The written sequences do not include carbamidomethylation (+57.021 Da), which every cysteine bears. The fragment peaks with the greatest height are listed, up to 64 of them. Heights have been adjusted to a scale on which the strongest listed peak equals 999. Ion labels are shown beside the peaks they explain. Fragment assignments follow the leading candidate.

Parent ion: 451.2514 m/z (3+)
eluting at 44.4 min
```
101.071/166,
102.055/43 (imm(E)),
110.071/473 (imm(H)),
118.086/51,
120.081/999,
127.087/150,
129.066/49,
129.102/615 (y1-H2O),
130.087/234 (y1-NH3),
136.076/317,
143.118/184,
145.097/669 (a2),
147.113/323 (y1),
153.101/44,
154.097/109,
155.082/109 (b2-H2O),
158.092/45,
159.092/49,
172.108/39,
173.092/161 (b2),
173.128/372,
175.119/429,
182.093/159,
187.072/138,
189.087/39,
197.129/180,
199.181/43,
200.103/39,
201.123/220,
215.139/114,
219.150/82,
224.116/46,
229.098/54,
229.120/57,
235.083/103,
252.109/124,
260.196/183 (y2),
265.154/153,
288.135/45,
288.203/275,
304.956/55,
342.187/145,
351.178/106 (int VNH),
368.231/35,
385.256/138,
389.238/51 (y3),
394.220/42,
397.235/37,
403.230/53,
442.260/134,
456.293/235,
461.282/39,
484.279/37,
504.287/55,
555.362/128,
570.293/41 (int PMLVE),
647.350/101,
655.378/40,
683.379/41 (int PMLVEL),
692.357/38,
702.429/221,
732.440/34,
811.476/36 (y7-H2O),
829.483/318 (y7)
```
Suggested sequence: TAVNHPMLVELK (prob. 0.99)
PTMs: none
Formula: C60H102N16O17S
Calculated monoisotopic mass: 1350.7330 Da
Cleavages seen: 5 of 11
From protein: U6 snRNA-associated Sm-like protein LSm4 (LSM4, A0A9D3Y816)
Protein's organism: Dreissena polymorpha
Neutral mass: 1350.732 Da

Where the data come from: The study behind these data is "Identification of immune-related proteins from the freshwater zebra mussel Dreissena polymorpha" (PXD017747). The sample is from Dreissena polymorpha. The proteins had been digested by trypsin. The measurements were made on Q Exactive HF.